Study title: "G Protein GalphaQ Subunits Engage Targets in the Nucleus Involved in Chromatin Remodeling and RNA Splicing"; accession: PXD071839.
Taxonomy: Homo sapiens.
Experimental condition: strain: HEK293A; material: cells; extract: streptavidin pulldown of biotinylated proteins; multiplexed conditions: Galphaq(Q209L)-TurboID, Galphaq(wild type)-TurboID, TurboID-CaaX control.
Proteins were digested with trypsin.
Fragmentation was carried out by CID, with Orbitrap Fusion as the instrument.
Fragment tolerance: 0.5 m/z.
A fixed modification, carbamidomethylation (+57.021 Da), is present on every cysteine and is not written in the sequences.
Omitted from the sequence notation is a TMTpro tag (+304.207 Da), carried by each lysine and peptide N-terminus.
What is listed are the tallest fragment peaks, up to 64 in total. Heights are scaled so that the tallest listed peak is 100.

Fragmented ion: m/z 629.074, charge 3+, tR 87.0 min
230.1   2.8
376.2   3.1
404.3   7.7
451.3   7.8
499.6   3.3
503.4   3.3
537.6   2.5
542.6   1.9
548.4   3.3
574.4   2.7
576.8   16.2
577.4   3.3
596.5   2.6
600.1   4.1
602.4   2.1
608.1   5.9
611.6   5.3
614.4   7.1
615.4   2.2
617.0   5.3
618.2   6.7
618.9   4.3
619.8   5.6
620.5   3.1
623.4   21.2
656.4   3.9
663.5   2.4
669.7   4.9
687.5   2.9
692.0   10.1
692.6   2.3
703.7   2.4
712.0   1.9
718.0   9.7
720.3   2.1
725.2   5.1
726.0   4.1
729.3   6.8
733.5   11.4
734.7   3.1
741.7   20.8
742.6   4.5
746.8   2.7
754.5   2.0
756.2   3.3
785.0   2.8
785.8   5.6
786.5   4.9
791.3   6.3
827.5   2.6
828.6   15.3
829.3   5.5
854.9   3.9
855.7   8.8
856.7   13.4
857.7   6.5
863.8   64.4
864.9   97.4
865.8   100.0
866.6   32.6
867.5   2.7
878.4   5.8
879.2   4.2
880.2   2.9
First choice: VVALSNNKK
Confidence in the match: secure
Other candidates: none
Modified residues: only the fixed ones
Formula: C66[13C]21H152N16[15N]6O22
Matched intensity: 14%
Bonds covered: 5 of 8
Taxon: Homo sapiens
Precursor neutral mass: 1884.200 Da
Fragment matches: a1 at 376.2 | b1 at 404.3 | y1 at 451.3 | b2 at 503.4 | b3 at 574.4 | parent-H2O+++ at 623.4 | b4 at 687.5 | y7++ at 692.0 | b8++ at 718.0 | y8++ at 741.7